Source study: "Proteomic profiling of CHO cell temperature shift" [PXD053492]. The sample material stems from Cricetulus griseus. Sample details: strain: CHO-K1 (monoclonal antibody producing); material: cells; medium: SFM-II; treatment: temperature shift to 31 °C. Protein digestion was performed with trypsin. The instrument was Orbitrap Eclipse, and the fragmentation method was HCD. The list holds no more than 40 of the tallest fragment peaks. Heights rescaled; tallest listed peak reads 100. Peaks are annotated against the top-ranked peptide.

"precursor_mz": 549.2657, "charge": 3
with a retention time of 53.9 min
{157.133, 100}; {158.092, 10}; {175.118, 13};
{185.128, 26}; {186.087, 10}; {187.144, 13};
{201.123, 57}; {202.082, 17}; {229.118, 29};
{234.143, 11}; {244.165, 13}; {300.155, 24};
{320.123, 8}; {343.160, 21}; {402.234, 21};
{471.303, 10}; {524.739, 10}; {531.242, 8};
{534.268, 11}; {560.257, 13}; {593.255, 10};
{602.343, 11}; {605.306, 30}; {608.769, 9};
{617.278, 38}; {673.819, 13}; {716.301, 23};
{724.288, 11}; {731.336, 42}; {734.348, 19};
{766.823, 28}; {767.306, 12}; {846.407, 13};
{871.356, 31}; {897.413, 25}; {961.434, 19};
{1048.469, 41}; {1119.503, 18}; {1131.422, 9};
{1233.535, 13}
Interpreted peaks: y2 (244.165) | y4 (471.303) | y5 (602.343) | y7 (846.407) | y8 (961.434) | y9 (1048.469) | y9²⁺ (524.739) | y10 (1119.503) | y10²⁺ (560.257) | y11 (1233.535) | y11²⁺ (617.278) | y12²⁺ (673.819) | y13²⁺ (731.336) | b2 (185.128) | b3 (300.155) | y11-NH3²⁺ (608.769) | a2 (157.133) | int NA-CO (158.092) | int NA (186.087) | int LD-CO (201.123) | int LD (229.118) | int DIN (343.160)
Likeliest peptide: ALDINASDDEMARPK, firm, 99%
Modifications: none; Chemical formula: C67H112N20O26S; Error: -1.5 ppm; Cleavages seen: 10 of 14; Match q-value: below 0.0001; Protein: Acylamino-acid-releasing enzyme (Apeh, G3H8F2); Residues: 181-195; Taxon: Cricetulus griseus; Measured neutral mass: 1644.775 Da; Order not shown by the fragments: A1-L2, D9-E10, A12-R13, P14-K15